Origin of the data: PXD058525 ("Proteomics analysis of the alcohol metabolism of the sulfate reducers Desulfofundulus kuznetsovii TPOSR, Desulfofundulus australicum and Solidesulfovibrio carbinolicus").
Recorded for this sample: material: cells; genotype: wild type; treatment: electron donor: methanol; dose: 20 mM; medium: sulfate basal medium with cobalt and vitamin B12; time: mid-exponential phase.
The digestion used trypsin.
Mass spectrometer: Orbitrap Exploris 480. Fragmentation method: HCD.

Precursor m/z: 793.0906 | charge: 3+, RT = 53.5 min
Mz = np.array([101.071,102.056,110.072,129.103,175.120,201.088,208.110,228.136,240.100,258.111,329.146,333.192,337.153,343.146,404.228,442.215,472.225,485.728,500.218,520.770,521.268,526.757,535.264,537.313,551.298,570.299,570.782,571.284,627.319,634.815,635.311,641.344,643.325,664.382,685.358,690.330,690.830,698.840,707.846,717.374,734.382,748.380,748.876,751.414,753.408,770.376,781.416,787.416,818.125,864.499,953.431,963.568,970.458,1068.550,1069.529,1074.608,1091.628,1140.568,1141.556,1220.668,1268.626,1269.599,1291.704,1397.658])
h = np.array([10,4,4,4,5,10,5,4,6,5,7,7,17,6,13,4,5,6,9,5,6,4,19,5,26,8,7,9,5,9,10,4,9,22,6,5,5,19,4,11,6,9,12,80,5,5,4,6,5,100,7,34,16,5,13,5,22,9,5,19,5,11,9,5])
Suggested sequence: QPQYKPMNVAEQVISLFAGTR
Certainty: secure
Also possible: n/a
Molecular formula: C106H169N29O31S
Precursor mass error: +10.1 ppm
Matched intensity: 82%
Backbone bonds with an ion: 11 of 20
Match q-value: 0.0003
Source protein: ATP synthase subunit alpha (atpA, A0A4P6HP40)
Stretches of unproven order: Q1-V9, G19-T20
Assignments:
864.50,y(8)
751.41,y(7)
963.57,y(9)
551.30,y(5)
664.38,y(6)
1091.63,y(10)
1220.67,y(11)
698.84,b(12)-H2O^2
535.26,b(9)-NH3^2
337.15,b(3)-NH3
970.46,b(8)-NH3
404.23,y(4)
1069.53,b(9)-NH3
748.88,b(13)-NH3^2
1269.60,b(11)-NH3
101.07,a(1)
635.31,b(11)-H2O^2 13C
201.09,AE internal
748.38,b(13)-H2O^2
1291.70,y(12)
634.82,b(11)-H2O^2
571.28,b(10)-NH3^2 13C
500.22,b(4)-NH3
570.78,b(10)-NH3^2
333.19,y(3)
329.15,AEQ internal
734.38,y(7)-NH3
240.10,EQ-H2O internal
485.73,b(8)-NH3^2
343.15,PMN internal
787.42,prec-NH3^3
1268.63,b(11)-H2O
537.31,y(10)-H2O^2
1397.66,b(12)-NH3
175.12,y(1)
1074.61,y(10)-NH3
208.11,b(2)-H2O
258.11,EQ internal
102.06,imm(E)
707.85,b(12)^2
228.14,QV internal
442.22,PMNV internal